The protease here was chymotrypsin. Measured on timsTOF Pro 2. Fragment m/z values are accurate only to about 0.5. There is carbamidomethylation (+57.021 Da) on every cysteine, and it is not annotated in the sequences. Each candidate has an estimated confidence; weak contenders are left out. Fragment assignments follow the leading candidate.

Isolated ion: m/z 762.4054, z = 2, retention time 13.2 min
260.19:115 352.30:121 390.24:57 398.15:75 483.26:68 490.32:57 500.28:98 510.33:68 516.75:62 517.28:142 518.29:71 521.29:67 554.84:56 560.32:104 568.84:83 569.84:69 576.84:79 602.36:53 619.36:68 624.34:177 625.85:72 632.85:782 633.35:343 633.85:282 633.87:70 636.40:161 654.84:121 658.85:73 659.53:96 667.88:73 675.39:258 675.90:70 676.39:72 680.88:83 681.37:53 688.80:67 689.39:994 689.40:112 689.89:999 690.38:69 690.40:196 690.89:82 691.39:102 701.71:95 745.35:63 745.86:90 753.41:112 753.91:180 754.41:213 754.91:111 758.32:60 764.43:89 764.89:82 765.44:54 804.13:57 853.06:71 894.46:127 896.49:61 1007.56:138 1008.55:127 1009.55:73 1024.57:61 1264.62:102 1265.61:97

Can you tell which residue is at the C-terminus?
Glutamine, written Q.

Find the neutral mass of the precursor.
1522.796 Da, which is the difference m/z − 1.00728 multiplied by 2.

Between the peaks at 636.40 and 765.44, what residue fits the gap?
The gap is 129.04, which matches glutamate (E), residue mass 129.04.

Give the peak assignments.
689.39 (b11++ or y11-H2O++) | 632.85 (b10++) | 636.40 (b5) | 517.28 (y4) | 1007.56 (b8) | 894.46 (b7) | 352.30 (b3-H2O) | 260.19 (y2) | 753.41 (parent-H2O++) | 1264.62 (b10) | 500.28 (y4-NH3) | 1265.61 (b10 iso1) | 619.36 (b5-NH3) | 490.32 (b4-NH3) | 765.44 (b6)

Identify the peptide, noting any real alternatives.
KKLHEEEIQELQ
Probability correct: 99%

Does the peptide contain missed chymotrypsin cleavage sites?
The count is 2, after L3 and L11.